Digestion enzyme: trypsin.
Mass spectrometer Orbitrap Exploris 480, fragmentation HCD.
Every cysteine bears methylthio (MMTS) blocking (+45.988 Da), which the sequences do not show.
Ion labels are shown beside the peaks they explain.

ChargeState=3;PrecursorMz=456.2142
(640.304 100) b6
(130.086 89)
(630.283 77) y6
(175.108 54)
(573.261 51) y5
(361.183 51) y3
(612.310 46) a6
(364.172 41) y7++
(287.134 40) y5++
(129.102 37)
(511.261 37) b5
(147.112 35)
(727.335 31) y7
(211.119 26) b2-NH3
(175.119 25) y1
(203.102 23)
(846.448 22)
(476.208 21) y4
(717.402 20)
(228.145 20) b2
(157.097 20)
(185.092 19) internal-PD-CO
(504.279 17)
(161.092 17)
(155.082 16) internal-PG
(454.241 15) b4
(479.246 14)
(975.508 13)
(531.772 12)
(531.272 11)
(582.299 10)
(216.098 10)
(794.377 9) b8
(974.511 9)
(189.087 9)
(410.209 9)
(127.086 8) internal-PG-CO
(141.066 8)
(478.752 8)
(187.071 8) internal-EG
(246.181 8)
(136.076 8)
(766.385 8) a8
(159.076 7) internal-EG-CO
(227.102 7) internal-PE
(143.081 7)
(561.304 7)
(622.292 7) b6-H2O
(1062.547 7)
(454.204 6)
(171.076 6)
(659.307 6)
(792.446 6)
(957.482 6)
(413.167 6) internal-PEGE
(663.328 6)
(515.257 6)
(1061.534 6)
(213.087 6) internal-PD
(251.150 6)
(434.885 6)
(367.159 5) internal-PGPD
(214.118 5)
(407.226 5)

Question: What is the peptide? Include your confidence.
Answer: ARPEGEPGPDGER
Probability correct: 0.99
Apparently also in the isolation window: TTTSQEGRPPYK, 3+, precursor 455.56. Ions: y1 147.11, b2 203.10, y3 407.23, y4 504.28, y6 717.40, y7 846.45, y9 1061.53